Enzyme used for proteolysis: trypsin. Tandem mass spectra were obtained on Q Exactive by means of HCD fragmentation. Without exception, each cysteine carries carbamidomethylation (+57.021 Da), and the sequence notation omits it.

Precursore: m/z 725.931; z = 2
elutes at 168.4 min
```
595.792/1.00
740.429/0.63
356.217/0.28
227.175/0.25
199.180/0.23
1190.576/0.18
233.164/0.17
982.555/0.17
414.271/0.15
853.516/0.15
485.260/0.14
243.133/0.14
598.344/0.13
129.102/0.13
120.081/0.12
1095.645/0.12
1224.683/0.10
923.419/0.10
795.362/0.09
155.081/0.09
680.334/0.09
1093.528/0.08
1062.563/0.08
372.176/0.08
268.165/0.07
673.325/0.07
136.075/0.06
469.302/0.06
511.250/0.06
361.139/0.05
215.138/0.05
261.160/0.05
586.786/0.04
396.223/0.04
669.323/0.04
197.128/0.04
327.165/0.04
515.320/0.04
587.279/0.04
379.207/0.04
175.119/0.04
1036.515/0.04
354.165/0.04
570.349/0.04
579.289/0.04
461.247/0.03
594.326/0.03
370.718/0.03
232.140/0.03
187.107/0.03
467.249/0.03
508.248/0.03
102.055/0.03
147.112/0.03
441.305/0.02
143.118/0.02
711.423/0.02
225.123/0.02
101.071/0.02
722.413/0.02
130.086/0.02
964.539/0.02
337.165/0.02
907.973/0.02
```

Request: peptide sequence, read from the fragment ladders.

The precursor at m/z 725.931 with charge 2+ has a neutral mass of 1449.847 Da.

In the y series, reading runs from the C-terminus and begins at water plus a proton (19.018):
y1 147.112: +128.094 = K
y ion 414.271: +267.159 = an unresolved gap
y ion 515.320: +101.049 = T
y ion 740.429: +225.109 = a gap consistent with P + Q
y ion 853.516: +113.087 = L/I
y ion 982.555: +129.039 = E
y ion 1095.645: +113.090 = L/I
y ion 1224.683: +129.038 = E
Gap from the last y ion to MH+: 226.17 = a mass that would fit L/I + L/I

b ladder from the N-terminus, baseline proton = 1.007:
b2 227.175: +226.168 = a mass that would fit L/I + L/I
b3 356.217: +129.042 = E
b4 469.302: +113.085 = L/I
b5 598.344: +129.042 = E
b6 711.423: +113.079 = L/I

Putting the steps together: [226.168 Da]ELEL[225.109 Da]T[267.159 Da]K. This is not a full sequence. Mass does not tell L from I, so L stands for either.

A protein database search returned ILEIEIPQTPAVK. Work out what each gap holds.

226.168 = IL (calculated 226.168)
225.109 = PQ (calculated 225.111)
267.159 = PAV (calculated 267.158)
Whole peptide: calculated 1449.844 Da, measured 1449.847.

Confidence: firm, 99%
Peaks accounted for: 101.071 -> imm(Q) | 102.055 -> imm(E) | 129.102 -> y1-18 | 130.086 -> y1-17 | 147.112 -> y1 | 199.180 -> a2 | 227.175 -> b2 | 268.165 -> internal PAV | 327.165 -> internal PQT | 354.165 -> internal EIE-18 | 356.217 -> b3 | 370.718 -> y7^2 | 372.176 -> internal EIE | 414.271 -> y4 | 441.305 -> a4 | 469.302 -> b4 | 485.260 -> internal LEIE | 515.320 -> y5 | 570.349 -> a5 | 594.326 -> internal PQTPAV | 598.344 -> b5 | 711.423 -> b6 | 722.413 -> y7-18 | 740.429 -> y7 | 853.516 -> y8 | 964.539 -> y9-18 | 982.555 -> y9 | 1095.645 -> y10 | 1224.683 -> y11
Likely also present: LFPGLQDTAEFGR (2+), giving 175.119 -> y1 | 232.140 -> y2 | 261.160 -> b2 | 379.207 -> y3 | 508.248 -> y4 | 579.289 -> y5 | 680.334 -> y6 | 795.362 -> y7 | 923.419 -> y8 | 1093.528 -> y10 | 1190.576 -> y11